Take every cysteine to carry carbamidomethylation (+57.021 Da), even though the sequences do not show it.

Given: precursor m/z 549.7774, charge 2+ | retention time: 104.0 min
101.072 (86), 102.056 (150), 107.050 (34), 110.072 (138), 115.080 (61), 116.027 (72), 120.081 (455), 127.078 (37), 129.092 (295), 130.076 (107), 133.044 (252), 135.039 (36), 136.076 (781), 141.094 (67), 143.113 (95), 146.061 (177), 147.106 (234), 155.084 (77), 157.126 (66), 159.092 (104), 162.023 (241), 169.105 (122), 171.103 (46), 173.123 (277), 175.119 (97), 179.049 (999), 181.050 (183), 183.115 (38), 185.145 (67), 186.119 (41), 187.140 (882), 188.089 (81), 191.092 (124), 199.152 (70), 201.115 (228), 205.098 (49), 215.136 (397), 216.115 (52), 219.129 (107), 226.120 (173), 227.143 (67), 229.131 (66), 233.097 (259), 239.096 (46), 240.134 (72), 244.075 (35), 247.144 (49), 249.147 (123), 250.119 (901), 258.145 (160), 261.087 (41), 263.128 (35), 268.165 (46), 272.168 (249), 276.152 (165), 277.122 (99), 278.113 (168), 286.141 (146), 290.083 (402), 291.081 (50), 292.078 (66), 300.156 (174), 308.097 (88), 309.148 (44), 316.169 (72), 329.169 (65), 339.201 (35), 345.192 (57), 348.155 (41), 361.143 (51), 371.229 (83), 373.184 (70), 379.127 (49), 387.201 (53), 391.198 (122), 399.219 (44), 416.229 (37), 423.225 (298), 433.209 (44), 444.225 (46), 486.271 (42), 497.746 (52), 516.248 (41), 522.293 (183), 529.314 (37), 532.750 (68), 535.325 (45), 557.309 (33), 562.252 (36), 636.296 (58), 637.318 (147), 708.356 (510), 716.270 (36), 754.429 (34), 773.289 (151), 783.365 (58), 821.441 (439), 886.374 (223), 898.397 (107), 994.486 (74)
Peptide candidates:
- NYLADVFEK | 0.99
Modified residues: none; Elemental formula: C51H75N11O16; Precursor error: +0.8 ppm; Intensity explained: 34%; Backbone bonds with an ion: 6 of 8; Protein: Protein S100-A7 (S100A7, P31151); Neutral mass: 1097.540 Da
Ion assignments:
276.152,y2
423.225,y3
522.293,y4
637.318,y5
708.356,y6
821.441,y7
278.113,b2
391.198,b3
258.145,y2-H2O
261.087,b2-NH3
373.184,b3-H2O
444.225,b4-H2O
250.119,a2
286.141,ADV internal
300.156,LAD internal
433.209,ADVF internal
102.056,imm(E)
120.081,imm(F)
136.076,imm(Y)

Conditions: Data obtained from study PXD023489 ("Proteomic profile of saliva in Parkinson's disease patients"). Sample organism: Homo sapiens. The study asks whether the salivary proteome differs between Parkinson's disease patients and age- and sex-matched healthy controls, as a potential source of biomarkers. Saliva from 24 patients and 15 controls was analysed by label-free LC-MS/MS, and upstream regulators were predicted. The sample: material: saliva. The protein sample was treated with trypsin for digestion. The mass spectrometer was Q Exactive.